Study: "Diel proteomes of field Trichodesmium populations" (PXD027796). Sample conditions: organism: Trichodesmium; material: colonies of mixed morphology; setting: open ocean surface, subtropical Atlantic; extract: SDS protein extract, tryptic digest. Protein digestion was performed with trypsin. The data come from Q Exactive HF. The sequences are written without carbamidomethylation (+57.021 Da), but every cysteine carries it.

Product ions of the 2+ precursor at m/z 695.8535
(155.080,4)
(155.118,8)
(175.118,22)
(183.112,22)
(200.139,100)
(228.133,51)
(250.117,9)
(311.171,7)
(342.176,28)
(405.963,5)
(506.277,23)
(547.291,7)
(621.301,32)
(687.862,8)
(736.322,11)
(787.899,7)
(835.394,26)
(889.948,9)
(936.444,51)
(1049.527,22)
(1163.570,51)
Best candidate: NINLTVDDSLMR (confidence 99%)
Mods: none; Formula: C57H99N17O21S; Monoisotopic mass: 1389.6922 Da; Mass error: +0.2 ppm; Explained intensity: 83%; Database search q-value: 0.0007
Ion assignments:
y1	175.12
a2	200.14
b2	228.13
b3	342.18
y4	506.28
y5	621.30
y6	736.32
y7	835.39
y8	936.44
y9	1049.53
y10	1163.57